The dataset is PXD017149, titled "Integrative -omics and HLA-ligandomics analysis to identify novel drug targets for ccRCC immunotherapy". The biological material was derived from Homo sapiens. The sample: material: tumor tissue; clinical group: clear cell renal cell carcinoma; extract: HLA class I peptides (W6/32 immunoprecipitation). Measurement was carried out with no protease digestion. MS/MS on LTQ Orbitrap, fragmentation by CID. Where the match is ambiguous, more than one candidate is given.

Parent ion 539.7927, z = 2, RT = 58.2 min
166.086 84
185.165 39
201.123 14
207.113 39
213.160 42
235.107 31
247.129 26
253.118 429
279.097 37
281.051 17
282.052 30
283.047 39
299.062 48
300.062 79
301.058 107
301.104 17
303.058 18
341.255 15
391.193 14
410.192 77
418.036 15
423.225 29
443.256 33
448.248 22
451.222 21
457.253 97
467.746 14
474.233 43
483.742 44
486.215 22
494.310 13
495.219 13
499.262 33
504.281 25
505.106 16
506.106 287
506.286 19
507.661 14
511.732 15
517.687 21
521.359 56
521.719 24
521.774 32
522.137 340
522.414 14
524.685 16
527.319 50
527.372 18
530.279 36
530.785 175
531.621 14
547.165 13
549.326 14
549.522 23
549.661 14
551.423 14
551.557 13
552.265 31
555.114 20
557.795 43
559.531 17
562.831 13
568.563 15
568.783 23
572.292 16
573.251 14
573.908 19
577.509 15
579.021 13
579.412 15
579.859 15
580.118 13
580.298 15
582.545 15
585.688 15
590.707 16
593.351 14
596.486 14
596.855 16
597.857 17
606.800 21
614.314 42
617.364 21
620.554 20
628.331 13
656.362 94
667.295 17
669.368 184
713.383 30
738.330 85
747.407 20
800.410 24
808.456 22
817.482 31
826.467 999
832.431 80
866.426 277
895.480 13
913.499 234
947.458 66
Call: VLKADEGISF - near certain, 99%
Molecular formula: C49H79N11O16
Theoretical neutral mass: 1077.5706 Da
Intensity explained: 51%
Stretches of unproven order: V1-L2
Interpreted peaks: 166.086 [y1+], 185.165 [a2+], 201.123 [internal IS], 213.160 [b2+], 235.107 [y2-H2O+], 253.118 [y2+], 341.255 [b3+], 423.225 [y4+], 448.248 [b9-H2O++], 457.253 [b9++], 527.319 [b5+], 530.785 [precursor-H2O++], 552.265 [y5+], 656.362 [b6+], 667.295 [y6+], 713.383 [b7+], 738.330 [y7+], 808.456 [b8-H2O+], 826.467 [b8+], 866.426 [y8+], 913.499 [b9+]
Looks chimeric with: DTIEIITDR (2+, m/z 538.29): 391.193 [y3+], 504.281 [y4+], 572.292 [b5+], 617.364 [y5+]